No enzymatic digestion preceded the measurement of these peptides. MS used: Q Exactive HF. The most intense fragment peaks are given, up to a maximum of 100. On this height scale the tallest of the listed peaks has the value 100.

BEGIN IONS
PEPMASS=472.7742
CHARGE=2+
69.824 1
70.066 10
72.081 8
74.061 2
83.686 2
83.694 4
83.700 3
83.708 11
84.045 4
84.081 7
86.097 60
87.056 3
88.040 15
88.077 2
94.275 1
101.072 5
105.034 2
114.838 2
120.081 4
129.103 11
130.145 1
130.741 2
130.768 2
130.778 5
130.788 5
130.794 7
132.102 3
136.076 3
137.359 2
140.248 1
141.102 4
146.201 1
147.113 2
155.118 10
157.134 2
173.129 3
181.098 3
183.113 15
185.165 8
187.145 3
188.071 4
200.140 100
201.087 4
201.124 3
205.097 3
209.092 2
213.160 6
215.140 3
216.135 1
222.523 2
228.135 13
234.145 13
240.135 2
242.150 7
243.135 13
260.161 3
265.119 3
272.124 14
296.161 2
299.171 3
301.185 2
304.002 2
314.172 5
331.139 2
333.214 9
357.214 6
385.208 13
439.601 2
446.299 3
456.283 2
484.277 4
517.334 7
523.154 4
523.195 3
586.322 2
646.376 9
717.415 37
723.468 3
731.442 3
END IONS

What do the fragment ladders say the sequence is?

The precursor sits at m/z 472.7742 with charge 2+, so the neutral mass is 943.534 Da.

y series from the C-terminal end, starting value H2O + H+ (19.018):
y1 147.113: +128.095 = K
y2 234.145: +87.032 = S
y3 333.214: +99.069 = V
y4 446.299: +113.085 = L/I
y5 517.334: +71.035 = A
y6 646.376: +129.042 = E
y7 717.415: +71.039 = A
From: last y ion; to: whole peptide (MH+); difference: 227.13 = a gap that could be A + R, or L/I + N, or Q + V

b-ion series, N-terminus onward, starting at 1.007 (a proton):
b2 228.135: +227.128 = a gap that could be A + R, or L/I + N, or Q + V
b3 299.171: +71.036 = A

Sequence with mass gaps: {227.128}AEALVSK. L is written for L/I.

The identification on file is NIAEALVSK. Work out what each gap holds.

The gap of 227.128 is NI, calculated 227.127.
Total: 943.534 Da calculated, 943.534 Da from the precursor.

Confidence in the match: 99%
Interpreted peaks: 200.140 a2, 86.097 imm L/I, 717.415 y7, 272.124 internal-AEA, 234.145 y2, 385.208 internal-IAEA, 228.135 b2, 129.103 y1-18, 333.214 y3, 646.376 y6, 185.165 internal-LV-28, 72.081 imm V, 517.334 y5, 84.081 imm K-17, 213.160 internal-LV, 314.172 internal-IAE, 84.045 imm E-18, 201.087 internal-AE, 215.140 y4-17(2+), 299.171 b3, 87.056 a1, 446.299 y4, 147.113 y1, 296.161 internal-IAE-18, 216.135 y2-18